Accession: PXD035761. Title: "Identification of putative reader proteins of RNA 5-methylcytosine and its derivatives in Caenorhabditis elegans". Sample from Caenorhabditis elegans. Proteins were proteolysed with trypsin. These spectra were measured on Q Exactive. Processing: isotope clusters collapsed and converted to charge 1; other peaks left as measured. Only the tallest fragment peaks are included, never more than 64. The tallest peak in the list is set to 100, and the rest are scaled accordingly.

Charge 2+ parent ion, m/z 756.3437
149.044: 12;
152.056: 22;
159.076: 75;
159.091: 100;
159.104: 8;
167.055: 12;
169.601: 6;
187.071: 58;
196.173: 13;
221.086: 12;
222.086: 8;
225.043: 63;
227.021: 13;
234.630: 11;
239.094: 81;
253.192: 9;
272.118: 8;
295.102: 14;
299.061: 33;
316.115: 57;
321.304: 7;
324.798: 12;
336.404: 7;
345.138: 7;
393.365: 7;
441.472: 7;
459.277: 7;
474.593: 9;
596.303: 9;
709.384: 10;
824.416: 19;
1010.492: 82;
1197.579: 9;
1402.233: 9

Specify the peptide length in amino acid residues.
Residues: 12.

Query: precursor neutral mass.
Neutral mass = 2 × (m/z − 1.00728) = 1510.673 Da.

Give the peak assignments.
596.303 → y5
709.384 → y6 +I
824.416 → y7 +D
1010.492 → y8 +W
187.071 → b2 +DA
316.115 → b3 +E
159.076 → a2
159.091 → imm(W)

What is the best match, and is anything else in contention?
* DAEWWDINTFSK | 99%

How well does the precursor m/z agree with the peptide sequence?
m/z calculated: 756.3437. Resulting error: 0.0 ppm.

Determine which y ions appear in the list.
y5, y6, y7 and y8.

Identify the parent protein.
KRR1 small subunit processome component (krr-1, O16311), residues 41 to 52.

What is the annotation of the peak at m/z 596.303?
Identity of m/z 596.303: y5 - the last 5 residues (NTFSK), charge 1+.